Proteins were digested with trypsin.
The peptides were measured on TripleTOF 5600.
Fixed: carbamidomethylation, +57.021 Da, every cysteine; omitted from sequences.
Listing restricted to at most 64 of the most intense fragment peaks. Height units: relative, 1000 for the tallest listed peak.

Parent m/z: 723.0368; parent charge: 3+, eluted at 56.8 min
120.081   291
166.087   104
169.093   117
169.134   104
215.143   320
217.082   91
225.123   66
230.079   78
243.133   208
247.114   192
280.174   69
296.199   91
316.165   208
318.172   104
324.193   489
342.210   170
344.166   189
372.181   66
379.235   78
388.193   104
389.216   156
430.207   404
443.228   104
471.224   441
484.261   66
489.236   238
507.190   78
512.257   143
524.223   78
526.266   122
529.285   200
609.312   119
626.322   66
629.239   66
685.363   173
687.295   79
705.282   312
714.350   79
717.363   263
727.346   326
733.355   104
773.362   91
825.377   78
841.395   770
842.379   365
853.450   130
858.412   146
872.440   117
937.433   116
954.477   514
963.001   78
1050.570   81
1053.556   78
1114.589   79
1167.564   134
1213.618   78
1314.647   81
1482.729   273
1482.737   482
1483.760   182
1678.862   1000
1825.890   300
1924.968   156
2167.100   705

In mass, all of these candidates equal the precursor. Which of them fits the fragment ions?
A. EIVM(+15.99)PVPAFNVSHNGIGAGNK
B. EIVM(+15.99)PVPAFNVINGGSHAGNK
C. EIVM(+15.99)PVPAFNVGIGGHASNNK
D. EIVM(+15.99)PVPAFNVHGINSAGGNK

B. Matched b and y ions: 16 for A, 19 for B, 15 for C and 15 for D.

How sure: high, 99%
Peaks accounted for: 1678.862 = y17 | 841.395 = y9 | 2167.100 = p | 954.477 = y10 | 324.193 = b3-H2O | 1482.737 = y15 | 471.224 = b4-H2O | 430.207 = internal-PAFN | 727.346 = y8 | 215.143 = a2 | 1825.890 = y18 | 120.081 = imm F | 717.363 = p-NH3³⁺ | 489.236 = b4 | 243.133 = b2 | 316.165 = internal-PAF | 344.166 = internal-VM(+15.99)P | 685.363 = b6 | 389.216 = y4 | 1924.968 = y19 | 1167.564 = y12 | 853.450 = b8 | 526.266 = y5 | 937.433 = y10-NH3 | 443.228 = internal-VM(+15.99)PV | 318.172 = y3 | 733.355 = y15-NH3²⁺ | 1314.647 = y13 | 1053.556 = y11 | 963.001 = y19²⁺ | 1213.618 = b11 | 225.123 = b2-H2O | 372.181 = y4-NH3